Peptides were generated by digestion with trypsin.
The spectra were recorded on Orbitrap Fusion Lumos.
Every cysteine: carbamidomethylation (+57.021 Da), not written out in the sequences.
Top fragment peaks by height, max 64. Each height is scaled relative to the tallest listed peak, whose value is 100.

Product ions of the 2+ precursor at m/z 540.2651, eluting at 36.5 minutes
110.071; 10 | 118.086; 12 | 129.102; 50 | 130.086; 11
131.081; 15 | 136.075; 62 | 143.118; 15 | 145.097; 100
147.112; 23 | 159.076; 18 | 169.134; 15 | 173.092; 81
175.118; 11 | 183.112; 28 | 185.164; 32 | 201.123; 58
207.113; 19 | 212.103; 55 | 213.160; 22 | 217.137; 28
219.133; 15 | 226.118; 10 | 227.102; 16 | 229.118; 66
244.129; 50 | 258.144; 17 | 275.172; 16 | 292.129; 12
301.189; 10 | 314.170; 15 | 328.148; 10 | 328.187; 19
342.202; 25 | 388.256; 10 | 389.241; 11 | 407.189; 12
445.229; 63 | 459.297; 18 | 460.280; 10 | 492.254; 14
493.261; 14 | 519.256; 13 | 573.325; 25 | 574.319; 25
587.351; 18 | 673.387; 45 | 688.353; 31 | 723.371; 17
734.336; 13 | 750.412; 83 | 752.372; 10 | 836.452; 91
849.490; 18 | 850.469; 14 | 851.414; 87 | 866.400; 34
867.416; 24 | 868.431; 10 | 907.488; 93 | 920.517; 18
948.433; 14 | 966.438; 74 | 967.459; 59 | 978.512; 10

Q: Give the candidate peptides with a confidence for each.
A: IDYDKPETV
Match probability: 99%
Also possible: -

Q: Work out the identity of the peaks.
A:
118.086  y1
136.075  Y immonium
201.123  a2
219.133  y2
229.118  b2
328.148  int PET
407.189  int YDK
445.229  y4
573.325  y5
688.353  y6
851.414  y7
948.433  y8-H2O
966.438  y8

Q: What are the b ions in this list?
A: b2.

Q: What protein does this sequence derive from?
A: Prominin-1 (PROM1, O43490), residues 88 to 96.